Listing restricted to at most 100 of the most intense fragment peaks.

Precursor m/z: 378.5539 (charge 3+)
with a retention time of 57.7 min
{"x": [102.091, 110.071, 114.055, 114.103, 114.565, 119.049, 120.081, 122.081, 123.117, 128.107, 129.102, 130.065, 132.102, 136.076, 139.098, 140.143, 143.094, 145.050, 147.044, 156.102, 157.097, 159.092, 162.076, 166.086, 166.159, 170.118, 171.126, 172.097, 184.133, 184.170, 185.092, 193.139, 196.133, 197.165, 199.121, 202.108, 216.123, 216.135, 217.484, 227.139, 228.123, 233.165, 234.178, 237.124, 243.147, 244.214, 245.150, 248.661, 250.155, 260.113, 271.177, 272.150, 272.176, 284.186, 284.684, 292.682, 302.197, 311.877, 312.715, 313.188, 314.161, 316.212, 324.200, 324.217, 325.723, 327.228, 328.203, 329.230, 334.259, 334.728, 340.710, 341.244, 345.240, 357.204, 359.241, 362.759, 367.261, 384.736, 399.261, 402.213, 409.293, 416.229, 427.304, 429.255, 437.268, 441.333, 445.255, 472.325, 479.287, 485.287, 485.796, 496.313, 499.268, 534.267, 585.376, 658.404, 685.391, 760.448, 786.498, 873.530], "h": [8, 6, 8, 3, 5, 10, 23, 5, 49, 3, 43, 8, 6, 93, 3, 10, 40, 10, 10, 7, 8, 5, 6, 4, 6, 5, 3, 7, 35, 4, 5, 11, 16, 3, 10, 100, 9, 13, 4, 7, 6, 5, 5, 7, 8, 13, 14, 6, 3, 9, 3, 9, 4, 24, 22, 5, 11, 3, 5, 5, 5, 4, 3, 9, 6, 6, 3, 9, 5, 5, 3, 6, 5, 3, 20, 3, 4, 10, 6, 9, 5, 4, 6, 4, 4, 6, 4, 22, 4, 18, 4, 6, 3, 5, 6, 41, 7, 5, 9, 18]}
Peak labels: 136.076 -> imm Y, 658.404 -> y5, 472.325 -> y4, 359.241 -> y3, 873.530 -> y7, 402.213 -> int(SKW), 786.498 -> y6, 132.102 -> y1, 159.092 -> imm W, 313.188 -> int(PSK), 485.796 -> y8++, 437.268 -> y7++, 271.177 -> y2-NH3, 499.268 -> int(PSKW), 324.200 -> y8+++
Possible identities: {"YPSKWIARL": "99%"}
Elemental formula: C55H84N14O12
Error: +0.5 ppm
Cleavages seen: 7 of 8
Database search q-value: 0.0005
Protein match: Tuberin (TSC2, P49815)
Residues: 1736-1744
Species: Homo sapiens
Measured neutral mass: 1132.640 Da
Order not shown by the fragments: A7-R8

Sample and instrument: Sample from Homo sapiens. Conditions of this sample: clinical group: metastatic ovarian cancer; extract: HLA class I immunopeptidome. These peptides were analyzed without prior protease digestion. Which instrument and fragmentation? Orbitrap Eclipse and HCD.